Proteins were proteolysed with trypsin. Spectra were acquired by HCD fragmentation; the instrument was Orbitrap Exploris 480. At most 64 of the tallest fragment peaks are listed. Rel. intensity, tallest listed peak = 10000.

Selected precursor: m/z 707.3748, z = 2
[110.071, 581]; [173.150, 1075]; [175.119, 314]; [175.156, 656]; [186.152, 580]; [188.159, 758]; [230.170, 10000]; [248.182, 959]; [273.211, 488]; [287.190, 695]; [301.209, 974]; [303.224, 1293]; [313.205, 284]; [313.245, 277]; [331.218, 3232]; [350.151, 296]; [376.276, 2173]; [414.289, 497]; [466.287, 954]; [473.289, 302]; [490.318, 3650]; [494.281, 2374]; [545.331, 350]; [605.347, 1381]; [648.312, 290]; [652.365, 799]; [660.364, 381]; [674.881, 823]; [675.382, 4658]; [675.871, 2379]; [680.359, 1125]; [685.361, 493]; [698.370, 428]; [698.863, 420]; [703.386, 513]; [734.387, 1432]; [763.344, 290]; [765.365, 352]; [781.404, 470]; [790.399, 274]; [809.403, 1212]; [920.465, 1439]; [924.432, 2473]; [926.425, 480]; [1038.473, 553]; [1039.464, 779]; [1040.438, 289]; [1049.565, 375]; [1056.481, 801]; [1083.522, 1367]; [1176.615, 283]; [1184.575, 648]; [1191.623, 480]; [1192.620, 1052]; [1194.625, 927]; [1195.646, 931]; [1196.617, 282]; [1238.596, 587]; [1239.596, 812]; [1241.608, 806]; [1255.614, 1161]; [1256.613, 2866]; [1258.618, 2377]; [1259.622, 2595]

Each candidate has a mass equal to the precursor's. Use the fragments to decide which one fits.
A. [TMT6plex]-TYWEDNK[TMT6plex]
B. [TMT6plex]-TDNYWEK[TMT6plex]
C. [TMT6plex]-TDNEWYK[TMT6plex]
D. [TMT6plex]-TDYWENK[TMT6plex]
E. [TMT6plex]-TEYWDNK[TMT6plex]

Answer: A

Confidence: almost certain
Fragment assignments:
y1	376.28
y2	490.32
y3	605.35
y4	734.39
y5	920.47
y6	1083.52
b1	331.22
b2	494.28
b3	680.36
b4	809.40
b5	924.43
b6	1038.47
y2-NH3	473.29
a1	303.22
a2	466.29
a3	652.37
a4	781.40
p-H2O²⁺	698.37
p-NH3²⁺	698.86
tag ion	230.17